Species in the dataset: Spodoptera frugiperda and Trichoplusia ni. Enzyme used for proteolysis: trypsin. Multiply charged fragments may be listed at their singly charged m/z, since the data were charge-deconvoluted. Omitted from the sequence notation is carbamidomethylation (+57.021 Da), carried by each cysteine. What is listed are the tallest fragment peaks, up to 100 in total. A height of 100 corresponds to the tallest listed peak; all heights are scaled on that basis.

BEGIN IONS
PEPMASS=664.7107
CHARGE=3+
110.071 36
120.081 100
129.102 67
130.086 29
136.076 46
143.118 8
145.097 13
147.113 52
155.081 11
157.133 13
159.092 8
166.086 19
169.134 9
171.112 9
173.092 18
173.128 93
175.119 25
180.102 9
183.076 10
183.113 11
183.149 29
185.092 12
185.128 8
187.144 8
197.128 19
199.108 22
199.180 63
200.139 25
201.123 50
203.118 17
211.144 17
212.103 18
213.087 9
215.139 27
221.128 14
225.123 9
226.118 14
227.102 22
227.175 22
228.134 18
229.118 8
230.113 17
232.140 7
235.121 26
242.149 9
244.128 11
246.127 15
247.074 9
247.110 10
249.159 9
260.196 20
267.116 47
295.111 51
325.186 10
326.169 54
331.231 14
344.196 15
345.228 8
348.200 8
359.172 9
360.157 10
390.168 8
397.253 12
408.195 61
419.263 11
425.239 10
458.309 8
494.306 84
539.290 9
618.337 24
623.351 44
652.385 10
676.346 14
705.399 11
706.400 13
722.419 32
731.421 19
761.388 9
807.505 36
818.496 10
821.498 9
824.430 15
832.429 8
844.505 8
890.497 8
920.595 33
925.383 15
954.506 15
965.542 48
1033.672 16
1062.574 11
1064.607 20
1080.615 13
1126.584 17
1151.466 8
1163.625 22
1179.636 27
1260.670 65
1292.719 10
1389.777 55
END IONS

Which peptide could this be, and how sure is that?
LLQTFPLDVGSVVGFSGKK
Confidence in the match: near certain, 99%

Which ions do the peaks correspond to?
120.081 immonium F | 129.102 y1-H2O | 199.180 a2 | 1389.777 y14 | 326.169 int. PLD | 147.113 y1 | 965.542 y10 | 623.351 y6 | 722.419 y7 | 130.086 y1-NH3 | 1179.636 y12 | 227.175 b2 | 1064.607 y11 | 226.118 int. VGS-H2O | 419.263 y4 | 244.128 int. VGS | 705.399 y7-NH3 | 425.239 int. PLDV | 1292.719 y13

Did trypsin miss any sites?
The number of missed sites is 1: after K18.

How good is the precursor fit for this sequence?
A theoretical m/z of 664.7103 puts the error at +0.6 ppm.

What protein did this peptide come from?
Prolyl endopeptidase (LOC118272280, A0A9R0EM49, Spodoptera frugiperda), residues 429 to 447; it is shared, with other genes numbering 1.